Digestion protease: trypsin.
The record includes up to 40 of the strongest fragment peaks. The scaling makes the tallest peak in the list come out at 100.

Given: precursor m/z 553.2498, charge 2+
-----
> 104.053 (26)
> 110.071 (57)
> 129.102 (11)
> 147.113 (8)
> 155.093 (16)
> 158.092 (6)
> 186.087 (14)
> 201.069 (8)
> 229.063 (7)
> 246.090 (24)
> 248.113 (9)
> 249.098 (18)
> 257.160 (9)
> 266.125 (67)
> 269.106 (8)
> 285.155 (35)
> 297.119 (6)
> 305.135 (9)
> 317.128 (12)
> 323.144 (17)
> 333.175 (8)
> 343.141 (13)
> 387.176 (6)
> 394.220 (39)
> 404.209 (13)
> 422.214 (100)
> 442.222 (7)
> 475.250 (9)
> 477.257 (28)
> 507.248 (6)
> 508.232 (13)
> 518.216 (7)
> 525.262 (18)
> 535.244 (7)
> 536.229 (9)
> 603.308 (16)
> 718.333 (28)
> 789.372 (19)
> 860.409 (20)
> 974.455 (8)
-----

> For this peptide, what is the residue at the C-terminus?
K (lysine).

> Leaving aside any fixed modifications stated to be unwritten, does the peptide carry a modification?
No reportable modification.

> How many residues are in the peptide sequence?
Its length is 12 residues.

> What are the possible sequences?
MNAADGAAAGEK
ID confidence: 99%

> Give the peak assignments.
immonium M 104.05, y1-H2O+ 129.10, y1+ 147.11, b2-NH3+ 229.06, b2+ 246.09, b3+ 317.13, y3+ 333.18, y4+ 404.21, y5+ 475.25, y7+ 603.31, y8+ 718.33, y9+ 789.37, y10+ 860.41, y11+ 974.46

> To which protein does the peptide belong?
Amino acid transporter heavy chain SLC3A2 (Slc3a2, P10852), residues 24 to 35.

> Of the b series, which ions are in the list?
b2 and b3.

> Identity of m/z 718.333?
The m/z 718.333 peak is y8+, meaning the last 8 residues (DGAAAGEK), charge 1+.